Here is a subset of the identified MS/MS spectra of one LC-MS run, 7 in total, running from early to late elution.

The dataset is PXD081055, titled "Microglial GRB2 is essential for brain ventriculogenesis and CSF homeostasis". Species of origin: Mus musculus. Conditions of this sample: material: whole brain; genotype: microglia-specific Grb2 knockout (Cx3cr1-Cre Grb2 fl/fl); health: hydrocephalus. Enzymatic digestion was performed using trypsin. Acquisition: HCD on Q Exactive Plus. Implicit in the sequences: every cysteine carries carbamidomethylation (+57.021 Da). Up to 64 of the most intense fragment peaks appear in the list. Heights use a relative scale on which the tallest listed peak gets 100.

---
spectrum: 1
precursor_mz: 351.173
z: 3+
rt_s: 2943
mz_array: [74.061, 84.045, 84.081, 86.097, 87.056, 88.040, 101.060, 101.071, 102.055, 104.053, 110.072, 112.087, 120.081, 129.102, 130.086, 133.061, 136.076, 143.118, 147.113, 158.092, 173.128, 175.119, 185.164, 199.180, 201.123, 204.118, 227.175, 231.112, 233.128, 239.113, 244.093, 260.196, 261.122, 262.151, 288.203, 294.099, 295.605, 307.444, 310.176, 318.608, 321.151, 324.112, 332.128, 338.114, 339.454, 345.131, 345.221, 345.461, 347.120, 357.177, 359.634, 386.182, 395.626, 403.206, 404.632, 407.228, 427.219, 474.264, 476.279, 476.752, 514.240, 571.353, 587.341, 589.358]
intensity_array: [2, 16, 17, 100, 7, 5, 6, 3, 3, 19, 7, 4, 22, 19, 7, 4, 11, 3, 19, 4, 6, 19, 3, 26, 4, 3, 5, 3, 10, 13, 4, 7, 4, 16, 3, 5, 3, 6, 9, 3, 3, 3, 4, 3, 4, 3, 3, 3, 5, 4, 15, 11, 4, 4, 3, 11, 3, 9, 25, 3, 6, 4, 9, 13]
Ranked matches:
1) THFQMPYK (confidence 98%)
Molecular formula: C49H70N12O12S
Intensity explained: 34%
Cleavages seen: 6 of 7
Observed mass: 1050.497 Da
Peak identities:
y1++	74.061
Imm-Q-NH3	84.045
Imm-K-NH3	84.081
Imm-Q	101.071
Imm-M	104.053
Imm-H	110.072
Imm-F	120.081
y1-H2O	129.102
y1-NH3	130.086
Imm-Y	136.076
y1	147.113
y3++	204.118
b2	239.113
y4-NH3++	261.122
y2	310.176
b3	386.182
y3	407.228
b4	514.240

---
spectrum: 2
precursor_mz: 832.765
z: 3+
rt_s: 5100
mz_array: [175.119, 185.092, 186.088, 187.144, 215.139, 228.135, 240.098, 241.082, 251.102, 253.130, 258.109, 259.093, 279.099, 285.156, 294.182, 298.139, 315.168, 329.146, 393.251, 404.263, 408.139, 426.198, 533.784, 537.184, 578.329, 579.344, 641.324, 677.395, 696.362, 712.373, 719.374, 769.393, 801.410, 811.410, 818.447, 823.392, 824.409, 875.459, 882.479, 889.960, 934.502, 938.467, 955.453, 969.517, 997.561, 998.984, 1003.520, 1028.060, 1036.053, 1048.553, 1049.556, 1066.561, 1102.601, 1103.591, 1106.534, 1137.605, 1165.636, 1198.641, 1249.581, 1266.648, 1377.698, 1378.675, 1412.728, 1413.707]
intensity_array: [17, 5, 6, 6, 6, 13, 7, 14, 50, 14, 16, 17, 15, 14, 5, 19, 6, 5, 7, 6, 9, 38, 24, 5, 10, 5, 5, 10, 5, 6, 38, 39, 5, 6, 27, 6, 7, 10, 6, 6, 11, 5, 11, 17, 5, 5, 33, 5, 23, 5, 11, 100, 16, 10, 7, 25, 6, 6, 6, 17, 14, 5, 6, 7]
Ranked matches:
1) PAEQPPVVGQVQEAPSIGLNNSHK (confidence 99%)
Molecular formula: C108H174N32O36
Intensity explained: 67%
Cleavages seen: 14 of 23
Observed mass: 2495.273 Da
Peak identities:
int PS	185.092
int GQ	186.088
int QV	228.135
int EQ-H2O	240.098
int EQ	258.109
int VGQ	285.156
int PPV	294.182
b3	298.139
int AEQ	329.146
int PPVV	393.251
b4	426.198
y10++	533.784
int PPVVGQ	578.329
y6	712.373
b7	719.374
y7	769.393
b8-NH3	801.410
y15++	811.410
b8	818.447
b9	875.459
y8	882.479
y9	969.517
b10	1003.520
y20++	1036.053
y10-H2O	1048.553
y10-NH3	1049.556
y10	1066.561
b11	1102.601
y11	1137.605
y12	1266.648
y13-NH3	1377.698
b14-H2O	1412.728
b14-NH3	1413.707

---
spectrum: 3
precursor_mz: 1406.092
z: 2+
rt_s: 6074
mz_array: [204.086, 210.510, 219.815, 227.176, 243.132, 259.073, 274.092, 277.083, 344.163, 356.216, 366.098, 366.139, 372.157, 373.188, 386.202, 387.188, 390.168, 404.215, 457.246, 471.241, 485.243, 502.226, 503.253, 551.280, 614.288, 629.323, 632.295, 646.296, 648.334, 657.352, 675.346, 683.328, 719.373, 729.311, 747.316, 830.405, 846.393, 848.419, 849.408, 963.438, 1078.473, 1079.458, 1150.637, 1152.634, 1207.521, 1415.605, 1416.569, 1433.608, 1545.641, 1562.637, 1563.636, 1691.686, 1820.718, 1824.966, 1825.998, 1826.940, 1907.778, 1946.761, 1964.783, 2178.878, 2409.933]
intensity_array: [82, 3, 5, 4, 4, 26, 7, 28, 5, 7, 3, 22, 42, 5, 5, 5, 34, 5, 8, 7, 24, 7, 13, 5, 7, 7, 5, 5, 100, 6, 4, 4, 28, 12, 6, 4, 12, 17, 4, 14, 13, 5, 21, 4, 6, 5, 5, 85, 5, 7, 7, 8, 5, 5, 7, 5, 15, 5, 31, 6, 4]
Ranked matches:
1) EM[Oxidation]LLEDVGSEEEPEEDDEAPFQEK with an M+1 precursor (confidence 99%)
Molecular formula: C117H176N26O52S
Intensity explained: 75%
Cleavages seen: 19 of 23
Observed mass: 2810.169 Da (M+1 peak)
Peak identities:
int LL	227.176
int LE	243.132
b2-H2O	259.073
b2	277.083
int LLE	356.216
b3-H2O	372.157
int PFQ	373.188
y3-H2O	386.202
y3-NH3	387.188
b3	390.168
y3	404.215
int LLED	471.241
b4-H2O	485.243
int PFQE	502.226
b4	503.253
y4	551.280
b5-H2O	614.288
b5	632.295
y5	648.334
b6-CH4SO	683.328
y6	719.373
b6-H2O	729.311
b6	747.316
y7-H2O	830.405
b7	846.393
y7	848.419
y8	963.438
y9	1078.473
y10	1207.521
y12-H2O	1415.605
y12-NH3	1416.569
y12	1433.608
y13-NH3	1545.641
y13	1562.637
y13 isotope	1563.636
y14	1691.686
y15	1820.718
y16	1907.778
y17-H2O	1946.761
y17	1964.783
y19	2178.878

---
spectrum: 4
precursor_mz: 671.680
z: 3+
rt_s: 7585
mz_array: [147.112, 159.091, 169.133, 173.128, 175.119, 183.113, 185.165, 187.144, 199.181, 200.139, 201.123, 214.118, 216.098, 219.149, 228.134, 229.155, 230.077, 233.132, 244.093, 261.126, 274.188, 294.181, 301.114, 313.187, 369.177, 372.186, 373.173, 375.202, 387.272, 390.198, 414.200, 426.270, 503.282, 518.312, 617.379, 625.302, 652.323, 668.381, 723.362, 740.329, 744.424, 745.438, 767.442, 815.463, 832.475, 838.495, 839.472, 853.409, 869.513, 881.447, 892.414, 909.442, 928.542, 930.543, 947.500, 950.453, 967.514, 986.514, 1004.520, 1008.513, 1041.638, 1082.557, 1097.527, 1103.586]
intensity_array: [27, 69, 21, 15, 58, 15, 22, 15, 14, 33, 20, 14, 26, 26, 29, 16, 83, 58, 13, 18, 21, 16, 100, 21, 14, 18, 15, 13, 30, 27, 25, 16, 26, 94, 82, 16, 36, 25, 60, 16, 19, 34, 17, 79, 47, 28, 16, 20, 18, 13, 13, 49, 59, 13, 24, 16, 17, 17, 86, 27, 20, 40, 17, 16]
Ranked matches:
1) GNMLHVAWVGDSQVMLVR with an M+1 precursor (confidence 99%)
Molecular formula: C88H142N26O24S2
Intensity explained: 39%
Cleavages seen: 12 of 17
Observed mass: 2012.018 Da (M+1 peak)
Peak identities:
Imm-W	159.091
y1	175.119
y2	274.188
y3	387.272
y4	518.312
y5	617.379
b6	652.323
b7	723.362
y6	745.438
y7	832.475
a8	881.447
b8-NH3	892.414
b8	909.442
y8	947.500
y9-H2O	986.514
y9	1004.520
b9	1008.513
y10	1103.586

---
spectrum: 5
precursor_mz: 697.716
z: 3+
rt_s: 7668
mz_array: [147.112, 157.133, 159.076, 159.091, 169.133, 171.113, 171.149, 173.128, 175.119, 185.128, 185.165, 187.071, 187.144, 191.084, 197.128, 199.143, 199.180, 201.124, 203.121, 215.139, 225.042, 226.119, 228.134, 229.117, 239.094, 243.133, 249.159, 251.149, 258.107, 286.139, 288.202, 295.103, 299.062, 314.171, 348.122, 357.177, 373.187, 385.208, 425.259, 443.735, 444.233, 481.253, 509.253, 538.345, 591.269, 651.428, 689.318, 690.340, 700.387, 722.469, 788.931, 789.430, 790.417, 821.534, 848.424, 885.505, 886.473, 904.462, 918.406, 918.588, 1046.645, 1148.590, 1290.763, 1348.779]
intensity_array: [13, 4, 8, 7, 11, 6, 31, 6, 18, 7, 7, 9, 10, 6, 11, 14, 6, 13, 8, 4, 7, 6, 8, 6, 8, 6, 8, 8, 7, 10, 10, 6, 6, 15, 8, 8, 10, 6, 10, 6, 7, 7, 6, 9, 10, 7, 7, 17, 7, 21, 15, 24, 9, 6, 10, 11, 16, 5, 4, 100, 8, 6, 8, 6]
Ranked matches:
1) VVDAASSNGPFQPVALLHIR (confidence 99%)
Molecular formula: C94H151N27O27
Intensity explained: 44%
Cleavages seen: 13 of 19
Observed mass: 2090.126 Da
Peak identities:
a2	171.149
y1	175.119
b2	199.143
int DAA	258.107
int VDA	286.139
y2	288.202
b3	314.171
int VDAA	357.177
int PFQ	373.187
b4	385.208
y3	425.259
y4	538.345
y5	651.428
y6	722.469
y7	821.534
y8	918.588
y9	1046.645
y11	1290.763

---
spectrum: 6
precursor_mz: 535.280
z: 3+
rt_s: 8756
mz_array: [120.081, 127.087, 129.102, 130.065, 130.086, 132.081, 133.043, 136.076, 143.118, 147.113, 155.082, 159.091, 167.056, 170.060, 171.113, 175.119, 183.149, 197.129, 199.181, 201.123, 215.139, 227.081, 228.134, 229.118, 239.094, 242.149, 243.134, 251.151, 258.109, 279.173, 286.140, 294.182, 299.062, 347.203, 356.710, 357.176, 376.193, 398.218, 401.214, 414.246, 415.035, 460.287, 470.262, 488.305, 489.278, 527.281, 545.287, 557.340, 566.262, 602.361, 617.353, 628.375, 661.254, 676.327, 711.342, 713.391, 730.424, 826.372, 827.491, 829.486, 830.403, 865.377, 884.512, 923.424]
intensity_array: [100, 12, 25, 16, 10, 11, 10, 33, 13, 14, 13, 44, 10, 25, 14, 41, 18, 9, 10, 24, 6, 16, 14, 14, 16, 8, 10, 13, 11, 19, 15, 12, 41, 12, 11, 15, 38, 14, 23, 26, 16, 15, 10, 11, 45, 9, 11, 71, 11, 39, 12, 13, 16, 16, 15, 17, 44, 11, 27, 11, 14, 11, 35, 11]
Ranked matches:
1) DTCLNGLVQLLSNR with an M+1 precursor (confidence 98%)
Molecular formula: C66H115N21O23S
Intensity explained: 21%
Cleavages seen: 7 of 13
Observed mass: 1602.818 Da (M+1 peak)
Peak identities:
Imm-C(cam)	133.043
y1	175.119
y6-H2O++	356.710
y3	376.193
y4	489.278
y5	602.361
b6	661.254
y6-NH3	713.391
y6	730.424
y7	829.486

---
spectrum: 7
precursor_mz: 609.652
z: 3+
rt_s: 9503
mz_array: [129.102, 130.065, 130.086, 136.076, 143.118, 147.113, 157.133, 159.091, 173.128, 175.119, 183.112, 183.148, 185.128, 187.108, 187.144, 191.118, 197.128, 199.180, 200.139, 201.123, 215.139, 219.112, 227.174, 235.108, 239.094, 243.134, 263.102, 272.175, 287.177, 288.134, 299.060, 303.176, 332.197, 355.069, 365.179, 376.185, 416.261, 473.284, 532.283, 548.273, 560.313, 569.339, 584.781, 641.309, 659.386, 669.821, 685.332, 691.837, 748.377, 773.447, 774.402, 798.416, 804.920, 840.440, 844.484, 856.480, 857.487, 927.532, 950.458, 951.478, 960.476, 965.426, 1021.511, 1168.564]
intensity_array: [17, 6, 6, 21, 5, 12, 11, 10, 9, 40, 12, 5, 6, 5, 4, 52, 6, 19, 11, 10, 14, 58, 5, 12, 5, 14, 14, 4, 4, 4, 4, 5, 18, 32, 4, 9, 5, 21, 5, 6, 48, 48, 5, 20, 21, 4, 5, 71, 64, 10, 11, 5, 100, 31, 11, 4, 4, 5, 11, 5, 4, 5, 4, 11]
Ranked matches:
1) FALITWIGEDVSGLQR + a sodium ion in place of a proton (+21.982 Da) (site open) (confidence 90%)
Observed mass: 1825.934 Da
Peak identities:
int AL-CO	157.133
Imm-W	159.091
y1	175.119
int AL	185.128
int VS	187.108
int IT-CO	187.144
a2	191.118
int IT-H2O	197.128
int LI-CO	199.180
int IT	215.139
b2	219.112
int LI	227.174
int TW	288.134
y2	303.176
b3	332.197
y3	416.261
y4	473.284
y10++	548.273
y5	560.313
y11++	641.309
y6	659.386
y12++	691.837
y13++	748.377
y7	774.402
y14++	804.920
y15++	840.440
y9-NH3	965.426
b10	1168.564